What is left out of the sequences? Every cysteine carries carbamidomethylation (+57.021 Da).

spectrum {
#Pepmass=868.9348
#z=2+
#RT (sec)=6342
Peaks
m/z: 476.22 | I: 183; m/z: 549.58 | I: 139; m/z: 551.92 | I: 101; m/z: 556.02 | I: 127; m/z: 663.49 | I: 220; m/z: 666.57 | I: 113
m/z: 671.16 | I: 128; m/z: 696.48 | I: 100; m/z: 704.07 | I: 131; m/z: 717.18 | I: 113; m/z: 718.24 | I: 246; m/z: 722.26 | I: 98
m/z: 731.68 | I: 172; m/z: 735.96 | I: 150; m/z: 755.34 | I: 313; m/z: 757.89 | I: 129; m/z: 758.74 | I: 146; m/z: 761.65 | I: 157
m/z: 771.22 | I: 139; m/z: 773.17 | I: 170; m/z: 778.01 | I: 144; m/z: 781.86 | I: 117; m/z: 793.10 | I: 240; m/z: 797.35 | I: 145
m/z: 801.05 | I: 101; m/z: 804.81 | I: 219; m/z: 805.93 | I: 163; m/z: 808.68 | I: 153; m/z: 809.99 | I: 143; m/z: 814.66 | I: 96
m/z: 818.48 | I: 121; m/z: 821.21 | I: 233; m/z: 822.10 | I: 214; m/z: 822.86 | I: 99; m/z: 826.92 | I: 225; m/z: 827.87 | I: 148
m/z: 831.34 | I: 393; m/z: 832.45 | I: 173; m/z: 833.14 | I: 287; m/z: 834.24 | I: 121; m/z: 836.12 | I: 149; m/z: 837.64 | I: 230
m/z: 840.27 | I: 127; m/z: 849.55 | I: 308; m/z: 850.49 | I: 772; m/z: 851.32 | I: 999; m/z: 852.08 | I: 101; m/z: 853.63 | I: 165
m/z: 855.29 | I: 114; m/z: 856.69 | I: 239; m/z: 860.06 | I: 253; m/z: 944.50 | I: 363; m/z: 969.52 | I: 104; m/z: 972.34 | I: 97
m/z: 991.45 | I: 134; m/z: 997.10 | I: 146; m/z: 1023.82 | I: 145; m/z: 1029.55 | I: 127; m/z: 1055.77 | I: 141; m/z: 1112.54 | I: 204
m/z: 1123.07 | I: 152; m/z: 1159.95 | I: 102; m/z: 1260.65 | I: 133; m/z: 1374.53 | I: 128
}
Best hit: GFGTDEDAIIEILTSR - 90%
Molecular formula: C75H121N19O28
Calculated mass: 1735.8628 Da
Share of listed intensity explained: 21%
Bond coverage: 6 of 15
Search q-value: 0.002
Neutral mass: 1735.855 Da
Residues the ladder does not order: F2-D7, E11-I12, L13-R16
Explained peaks: 831.34 = y7; 944.50 = y8; 860.06 = p-H2O 2+; 718.24 = y6; 793.10 = b8; 1112.54 = y10-H2O; 476.22 = y4; 832.45 = y7 isotope; 704.07 = b7-H2O; 1374.53 = b13 or y12; 840.27 = y15 2+; 722.26 = b7

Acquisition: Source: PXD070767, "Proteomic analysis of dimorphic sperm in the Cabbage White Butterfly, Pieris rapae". Organism: Pieris rapae rapae. enzyme=trypsin. These are CID spectra acquired on Orbitrap Fusion Lumos. Fragments were measured at unit resolution, so match them within 0.5 m/z.